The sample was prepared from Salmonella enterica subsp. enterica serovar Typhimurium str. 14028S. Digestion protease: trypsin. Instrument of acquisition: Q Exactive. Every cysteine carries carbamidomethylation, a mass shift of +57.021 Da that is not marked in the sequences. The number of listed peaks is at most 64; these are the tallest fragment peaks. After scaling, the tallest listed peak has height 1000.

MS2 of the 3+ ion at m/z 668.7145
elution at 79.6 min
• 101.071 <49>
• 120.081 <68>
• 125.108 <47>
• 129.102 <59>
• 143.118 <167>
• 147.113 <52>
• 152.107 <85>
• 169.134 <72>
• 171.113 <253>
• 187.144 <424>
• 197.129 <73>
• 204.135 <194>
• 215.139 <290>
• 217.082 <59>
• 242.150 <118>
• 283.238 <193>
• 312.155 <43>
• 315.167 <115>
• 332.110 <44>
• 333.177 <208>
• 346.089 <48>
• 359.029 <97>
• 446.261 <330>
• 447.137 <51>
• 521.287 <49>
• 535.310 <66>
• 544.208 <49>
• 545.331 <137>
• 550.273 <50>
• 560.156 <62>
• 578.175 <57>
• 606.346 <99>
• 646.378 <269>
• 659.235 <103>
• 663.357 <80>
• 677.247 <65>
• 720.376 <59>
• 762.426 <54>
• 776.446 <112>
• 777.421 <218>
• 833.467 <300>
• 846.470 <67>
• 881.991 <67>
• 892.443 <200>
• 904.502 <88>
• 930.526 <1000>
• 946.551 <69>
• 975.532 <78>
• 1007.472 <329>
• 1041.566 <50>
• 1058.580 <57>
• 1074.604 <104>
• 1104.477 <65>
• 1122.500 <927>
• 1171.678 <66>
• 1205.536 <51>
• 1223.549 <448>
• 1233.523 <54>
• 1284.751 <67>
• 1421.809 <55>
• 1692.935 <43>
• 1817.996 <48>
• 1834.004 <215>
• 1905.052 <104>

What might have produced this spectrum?
VAAAAQAHLLQPGGLATTSVK
Estimated probability: 99%

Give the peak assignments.
101.071 [imm. Q], 129.102 [y1-H2O+], 143.118 [a2+], 147.113 [y1+], 171.113 [b2+], 242.150 [b3+], 521.287 [y11-NH3++], 535.310 [y5+], 606.346 [y6+], 720.376 [b8+], 776.446 [y8+], 777.421 [b17-NH3++], 833.467 [b9+], 846.470 [y17++], 881.991 [y18++], 930.526 [y10+], 946.551 [b10+], 1041.566 [y11-NH3+], 1058.580 [y11+], 1074.604 [b11+], 1284.751 [y13+], 1421.809 [y14+], 1834.004 [y19+], 1905.052 [y20+]
Probable second peptide in the scan: LTDDDMTVIEGK [z=2] - 204.135 [y2+], 215.139 [b2+], 333.177 [y3+], 446.261 [y4+], 545.331 [y5+], 646.378 [y6+], 892.443 [y8+], 1007.472 [y9+], 1122.500 [y10+], 1223.549 [y11+]